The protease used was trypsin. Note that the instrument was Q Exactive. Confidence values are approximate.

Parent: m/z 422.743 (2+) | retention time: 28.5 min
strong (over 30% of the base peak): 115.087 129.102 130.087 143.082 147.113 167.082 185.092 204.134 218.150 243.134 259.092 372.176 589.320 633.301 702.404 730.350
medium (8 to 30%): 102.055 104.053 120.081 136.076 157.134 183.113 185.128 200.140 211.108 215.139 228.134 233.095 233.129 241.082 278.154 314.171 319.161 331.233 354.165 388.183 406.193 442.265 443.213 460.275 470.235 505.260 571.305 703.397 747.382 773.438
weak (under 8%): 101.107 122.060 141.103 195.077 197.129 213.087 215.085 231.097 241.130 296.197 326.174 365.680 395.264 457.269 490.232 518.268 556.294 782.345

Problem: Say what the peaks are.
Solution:
147.113	y1 +K
218.150	y2 +A
331.233	y3 +I
460.275	y4 +E
589.320	y5 +E
702.404	y6 +L
773.438	y7 +A
143.082	b2 +AA
129.102	y1-18
130.087	y1-17
200.140	y2-18
442.265	y4-18
571.305	y5-18
115.087	a2
314.171	ALE internal
354.165	LEE-18 internal
372.176	LEE internal
443.213	ALEE internal
101.107	imm(K)
102.055	imm(E)

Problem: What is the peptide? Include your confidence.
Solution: {"AALEEIAK": "99%"}

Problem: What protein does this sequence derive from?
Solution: Large ribosomal subunit protein uL11 (rplK, S5ZS92, Treponema pedis), residues 93 to 100.

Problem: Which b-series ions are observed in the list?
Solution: b2.

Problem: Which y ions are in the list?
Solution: y1, y2, y3, y4, y5, y6 and y7.

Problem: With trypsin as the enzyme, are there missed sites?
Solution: No missed sites.